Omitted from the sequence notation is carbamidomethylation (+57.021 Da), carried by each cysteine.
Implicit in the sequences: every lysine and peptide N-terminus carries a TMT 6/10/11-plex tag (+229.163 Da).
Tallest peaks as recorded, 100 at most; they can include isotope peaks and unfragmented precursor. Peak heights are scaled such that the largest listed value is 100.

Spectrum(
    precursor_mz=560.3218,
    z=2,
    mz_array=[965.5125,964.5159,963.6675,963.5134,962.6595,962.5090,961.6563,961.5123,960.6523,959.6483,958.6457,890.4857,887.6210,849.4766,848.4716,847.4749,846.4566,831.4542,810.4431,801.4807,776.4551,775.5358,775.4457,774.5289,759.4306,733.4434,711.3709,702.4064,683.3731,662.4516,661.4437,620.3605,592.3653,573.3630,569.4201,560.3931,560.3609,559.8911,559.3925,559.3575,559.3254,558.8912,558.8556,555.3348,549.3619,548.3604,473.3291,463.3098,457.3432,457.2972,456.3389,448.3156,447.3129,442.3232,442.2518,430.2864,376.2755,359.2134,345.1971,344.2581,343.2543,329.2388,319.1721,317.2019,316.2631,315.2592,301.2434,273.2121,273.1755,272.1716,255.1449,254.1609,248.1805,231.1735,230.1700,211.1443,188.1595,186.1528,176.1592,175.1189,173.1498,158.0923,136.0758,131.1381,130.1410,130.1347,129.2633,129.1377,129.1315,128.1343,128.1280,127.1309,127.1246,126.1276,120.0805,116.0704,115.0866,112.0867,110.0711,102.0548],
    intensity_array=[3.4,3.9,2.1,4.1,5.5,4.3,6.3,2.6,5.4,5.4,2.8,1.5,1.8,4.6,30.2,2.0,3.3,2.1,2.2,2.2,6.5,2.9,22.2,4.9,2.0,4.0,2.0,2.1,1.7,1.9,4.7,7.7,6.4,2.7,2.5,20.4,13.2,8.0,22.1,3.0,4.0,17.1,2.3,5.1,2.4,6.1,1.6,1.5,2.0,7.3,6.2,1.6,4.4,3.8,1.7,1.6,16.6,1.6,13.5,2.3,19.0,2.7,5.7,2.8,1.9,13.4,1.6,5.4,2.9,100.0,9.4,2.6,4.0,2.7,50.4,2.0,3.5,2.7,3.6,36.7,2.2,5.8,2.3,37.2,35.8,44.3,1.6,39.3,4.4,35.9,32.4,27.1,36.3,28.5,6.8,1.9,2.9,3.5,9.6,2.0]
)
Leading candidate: DPLFGSVR [0.90]
Precursor mass error: +0.3 ppm; Share of listed intensity explained: 50%; Backbone bonds with an ion: 7 of 7; Neutral mass: 1118.629 Da; Order taken from the database: none
Marked peaks: 112.0867: imm R-NH3; 120.0805: imm F; 126.1276: reporter ion; 127.1246: reporter ion; 127.1309: reporter ion; 128.1280: reporter ion; 128.1343: reporter ion; 129.1315: reporter ion; 129.1377: reporter ion; 130.1347: reporter ion; 130.1410: reporter ion; 131.1381: reporter ion; 158.0923: y1-NH3; 175.1189: y1; 230.1700: cleaved tag; 231.1735: cleaved tag 13C; 317.2019: a1; 345.1971: b1; 442.2518: b2; 555.3348: b3; 702.4064: b4; 759.4306: b5; 775.4457: y7; 776.4551: y7 13C; 846.4566: b6

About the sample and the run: organism=Rattus norvegicus. Protease for the digest: trypsin. Acquisition instrument: LTQ Orbitrap Elite.